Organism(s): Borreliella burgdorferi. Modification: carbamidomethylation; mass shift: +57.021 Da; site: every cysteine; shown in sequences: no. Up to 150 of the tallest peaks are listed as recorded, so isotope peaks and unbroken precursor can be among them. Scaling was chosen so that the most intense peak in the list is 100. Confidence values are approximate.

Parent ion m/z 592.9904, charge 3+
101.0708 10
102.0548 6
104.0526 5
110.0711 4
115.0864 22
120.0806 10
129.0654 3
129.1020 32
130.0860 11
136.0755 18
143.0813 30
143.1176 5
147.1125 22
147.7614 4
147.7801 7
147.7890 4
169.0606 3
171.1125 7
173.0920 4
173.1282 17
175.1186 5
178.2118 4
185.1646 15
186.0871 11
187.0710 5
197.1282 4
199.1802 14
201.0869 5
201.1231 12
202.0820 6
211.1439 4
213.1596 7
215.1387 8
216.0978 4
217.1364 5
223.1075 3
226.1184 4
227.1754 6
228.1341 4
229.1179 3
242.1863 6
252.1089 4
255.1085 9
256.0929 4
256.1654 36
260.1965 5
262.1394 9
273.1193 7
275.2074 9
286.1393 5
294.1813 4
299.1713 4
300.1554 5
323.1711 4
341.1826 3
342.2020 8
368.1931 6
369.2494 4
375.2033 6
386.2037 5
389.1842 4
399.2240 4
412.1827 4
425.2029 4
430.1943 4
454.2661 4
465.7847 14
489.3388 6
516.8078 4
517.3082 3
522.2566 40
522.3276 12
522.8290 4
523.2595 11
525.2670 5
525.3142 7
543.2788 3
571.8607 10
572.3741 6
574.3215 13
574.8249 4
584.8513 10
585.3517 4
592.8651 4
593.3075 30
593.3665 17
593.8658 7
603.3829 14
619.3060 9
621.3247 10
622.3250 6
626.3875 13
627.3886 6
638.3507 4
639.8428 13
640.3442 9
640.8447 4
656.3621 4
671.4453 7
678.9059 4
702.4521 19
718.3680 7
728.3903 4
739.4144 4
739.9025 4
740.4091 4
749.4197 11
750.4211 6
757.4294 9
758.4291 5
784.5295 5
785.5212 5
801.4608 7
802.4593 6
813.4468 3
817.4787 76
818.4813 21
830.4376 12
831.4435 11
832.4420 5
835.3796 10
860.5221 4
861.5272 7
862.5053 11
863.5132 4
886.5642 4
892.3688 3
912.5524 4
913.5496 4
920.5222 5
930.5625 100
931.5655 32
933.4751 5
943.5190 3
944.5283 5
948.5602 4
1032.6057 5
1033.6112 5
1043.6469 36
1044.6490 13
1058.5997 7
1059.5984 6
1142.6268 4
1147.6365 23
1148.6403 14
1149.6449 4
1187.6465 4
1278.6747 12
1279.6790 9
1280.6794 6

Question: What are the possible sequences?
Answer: IGQSIMN(deam)GIIKVPYDK 0.99

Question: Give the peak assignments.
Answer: y1 = 147.1125; y2 = 262.1394; y3 = 425.2029; y4 = 522.2566; y5 = 621.3247; y6 = 749.4197; y7 = 862.5053; y9 = 1032.6057; y9²⁺ = 516.8078; y10 = 1147.6365; y10²⁺ = 574.3215; y11 = 1278.6747; y11²⁺ = 639.8428; y13²⁺ = 739.9025; b2 = 171.1125; b3 = 299.1713; b4 = 386.2037; y1-H2O = 129.1020; y1-NH3 = 130.0860; b4-H2O = 368.1931; a2 = 143.1176; GQS-H2O internal = 255.1085; GQS internal = 273.1193; N(deam)GI internal = 286.1393; N(deam)GII internal = 399.2240; Q immonium = 101.0708; M immonium = 104.0526; Y immonium = 136.0755; y9²⁺ 13C = 517.3082; y4 13C = 523.2595; y10²⁺ 13C = 574.8249; y5 13C = 622.3250; y11²⁺ 13C = 640.3442; y11²⁺ 13C2 = 640.8447; y13²⁺ 13C = 740.4091; y6 13C = 750.4211; y7 13C = 863.5132; y9 13C = 1033.6112; y10 13C = 1148.6403; y10 13C2 = 1149.6449; y11 13C = 1279.6790; y11 13C2 = 1280.6794

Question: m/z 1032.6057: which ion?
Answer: What appears at m/z 1032.6057 is y9, namely the last 9 residues (GIIKVPYDK), charge 1+.

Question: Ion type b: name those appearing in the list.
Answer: b2, b3 and b4.

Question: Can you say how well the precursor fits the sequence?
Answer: The deviation from the calculated m/z of 592.9903 is +0.1 ppm.